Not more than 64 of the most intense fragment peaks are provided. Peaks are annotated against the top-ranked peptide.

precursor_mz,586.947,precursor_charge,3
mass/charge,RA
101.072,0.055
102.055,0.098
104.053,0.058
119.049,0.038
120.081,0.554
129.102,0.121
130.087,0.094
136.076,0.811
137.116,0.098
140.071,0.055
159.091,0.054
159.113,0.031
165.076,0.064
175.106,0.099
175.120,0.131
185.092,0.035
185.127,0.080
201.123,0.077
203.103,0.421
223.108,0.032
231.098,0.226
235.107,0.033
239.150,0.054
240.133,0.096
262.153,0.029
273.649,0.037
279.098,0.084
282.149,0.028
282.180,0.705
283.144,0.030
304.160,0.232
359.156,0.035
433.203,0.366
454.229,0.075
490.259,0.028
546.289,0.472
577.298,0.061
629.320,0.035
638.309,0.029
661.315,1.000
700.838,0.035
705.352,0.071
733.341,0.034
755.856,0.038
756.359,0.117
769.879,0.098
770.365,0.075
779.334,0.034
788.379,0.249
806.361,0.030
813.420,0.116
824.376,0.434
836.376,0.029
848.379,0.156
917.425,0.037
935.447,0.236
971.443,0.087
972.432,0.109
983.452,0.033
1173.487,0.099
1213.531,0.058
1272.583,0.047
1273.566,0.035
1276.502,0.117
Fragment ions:
y(1) 175.12
y(2) 304.16
y(3) 433.20
y(4) 546.29
y(4)^2+ 273.65
y(5) 661.32
y(6) 824.38
y(7) 971.44
y(10) 1272.58
y(11)^2+ 700.84
b(2) 231.10
b(3) 359.16
b(7) 788.38
b(8) 935.45
b(10) 1213.53
y(6)-H2O 806.36
y(12)-H2O^2+ 755.86
y(12)-NH3^2+ 756.36
b(7)-H2O 770.37
b(8)-H2O 917.43
a(2) 203.10
internal YD 279.10
Q immonium 101.07
E immonium 102.06
F immonium 120.08
Y immonium 136.08
Suggested sequence: TEQKVSDFYDIEER, probability 99%
Monoisotopic mass: 1757.8108 Da
Intensity explained: 66%
From protein: Myosin light chain kinase, smooth muscle (MYLK, Q15746)
Residues: 1456-1469
Organism: Homo sapiens
Measured neutral mass: 1757.819 Da

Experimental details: Species sampled: Homo sapiens. Recorded for this sample: material: FFPE prostate tissue; extract: whole cell protein extract; method: super-SILAC spike-in, SAX fractionation, Q Exactive. The spectra were recorded with HCD fragmentation.